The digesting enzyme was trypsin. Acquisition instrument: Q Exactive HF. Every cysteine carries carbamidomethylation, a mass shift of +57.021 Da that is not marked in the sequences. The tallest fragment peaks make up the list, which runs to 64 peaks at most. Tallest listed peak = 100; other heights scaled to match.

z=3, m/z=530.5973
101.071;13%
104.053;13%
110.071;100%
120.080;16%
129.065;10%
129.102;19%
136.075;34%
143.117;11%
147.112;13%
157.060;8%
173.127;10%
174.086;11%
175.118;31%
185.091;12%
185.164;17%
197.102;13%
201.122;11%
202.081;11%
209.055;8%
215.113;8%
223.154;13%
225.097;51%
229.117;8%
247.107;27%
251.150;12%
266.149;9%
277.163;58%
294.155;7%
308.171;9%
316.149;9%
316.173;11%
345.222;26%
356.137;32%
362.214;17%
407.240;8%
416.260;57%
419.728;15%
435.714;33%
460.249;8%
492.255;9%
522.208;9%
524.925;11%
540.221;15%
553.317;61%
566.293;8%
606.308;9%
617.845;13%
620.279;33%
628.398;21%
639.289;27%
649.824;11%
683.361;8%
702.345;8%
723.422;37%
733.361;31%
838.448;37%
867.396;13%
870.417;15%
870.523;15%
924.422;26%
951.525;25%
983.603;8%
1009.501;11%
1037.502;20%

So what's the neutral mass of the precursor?
1588.770 Da [(m/z − 1.00728) × 3].

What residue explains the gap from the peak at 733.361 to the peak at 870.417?
For a gap of 137.056, the match is histidine (H), with residue mass 137.059.

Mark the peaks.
{"175.118": "y1", "460.249": "y4", "620.279": "y5", "733.361": "y6", "870.417": "y7", "435.714": "y7++", "492.255": "y8++", "606.308": "y10++", "649.824": "y11++", "702.345": "b6-H2O", "101.071": "a1", "316.149": "SDL internal", "110.071": "imm(H)", "136.075": "imm(Y)"}

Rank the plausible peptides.
QYSDLLHICGIDR
Confidence: almost certain

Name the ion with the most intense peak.
The identity of the m/z 110.071 peak is imm(H): the immonium ion of histidine.